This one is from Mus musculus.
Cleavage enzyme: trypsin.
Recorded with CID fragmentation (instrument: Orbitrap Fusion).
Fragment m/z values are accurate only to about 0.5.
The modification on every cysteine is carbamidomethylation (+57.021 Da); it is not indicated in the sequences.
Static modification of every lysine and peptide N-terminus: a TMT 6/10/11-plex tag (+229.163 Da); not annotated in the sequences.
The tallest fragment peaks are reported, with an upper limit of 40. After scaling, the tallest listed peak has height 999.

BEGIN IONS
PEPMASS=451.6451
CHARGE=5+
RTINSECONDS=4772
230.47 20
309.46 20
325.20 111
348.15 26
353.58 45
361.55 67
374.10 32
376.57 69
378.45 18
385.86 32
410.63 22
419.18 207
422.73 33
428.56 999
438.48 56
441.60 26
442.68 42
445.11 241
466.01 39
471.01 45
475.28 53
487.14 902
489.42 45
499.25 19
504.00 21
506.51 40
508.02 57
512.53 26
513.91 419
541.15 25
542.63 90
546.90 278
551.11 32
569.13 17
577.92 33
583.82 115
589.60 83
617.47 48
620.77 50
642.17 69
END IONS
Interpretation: MQQVEASLQPETLRK, carrying a calcium ion in place of two protons (+37.947 Da) at an undetermined site [90%]
Peaks accounted for: 376.57 y1 | 487.14 y6(2+) | 489.42 b2 | 513.91 y11(3+) | 546.90 y12(3+) | 551.11 y7(2+) | 589.60 a3 or y13(3+) | 617.47 b3